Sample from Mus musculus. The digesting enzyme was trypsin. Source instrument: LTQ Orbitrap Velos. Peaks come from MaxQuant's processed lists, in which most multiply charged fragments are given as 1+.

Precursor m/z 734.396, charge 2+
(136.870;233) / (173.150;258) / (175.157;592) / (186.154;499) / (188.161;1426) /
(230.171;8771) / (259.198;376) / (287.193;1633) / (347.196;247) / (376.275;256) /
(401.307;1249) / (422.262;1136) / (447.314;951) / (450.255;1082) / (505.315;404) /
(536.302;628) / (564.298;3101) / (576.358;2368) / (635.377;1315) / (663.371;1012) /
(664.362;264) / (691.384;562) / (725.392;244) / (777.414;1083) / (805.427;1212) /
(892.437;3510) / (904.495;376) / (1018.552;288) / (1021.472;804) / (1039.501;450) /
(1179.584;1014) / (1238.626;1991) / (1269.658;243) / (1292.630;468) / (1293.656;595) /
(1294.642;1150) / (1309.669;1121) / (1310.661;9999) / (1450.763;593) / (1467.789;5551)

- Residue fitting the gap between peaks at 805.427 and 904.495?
  The gap comes to 99.068. The residue that fits is valine (V), residue mass 99.068.

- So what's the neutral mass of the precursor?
  That works out to 1466.777 Da: (m/z − 1.00728) × 2.

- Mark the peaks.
  - intact tag, 230.17
- a1, 259.20
- b1, 287.19
- a2, 422.26
- y2, 447.31
- b2, 450.26
- a3, 536.30
- b3, 564.30
- y3, 576.36
- a4, 635.38
- b4, 663.37
- y4, 691.38
- precursor-H2O²⁺, 725.39
- b5, 777.41
- y5, 805.43
- b6, 892.44
- y6, 904.50
- y7, 1018.55
- b7, 1021.47
- precursor, 1467.79

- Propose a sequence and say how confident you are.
  (tmt)-GYNVNDEK(tmt)A, almost certain, 99%

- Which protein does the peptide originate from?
  Brain acid soluble protein 1 (Basp1, Q91XV3), residues 11 to 19.

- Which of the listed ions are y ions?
  y2, y3, y4, y5, y6 and y7.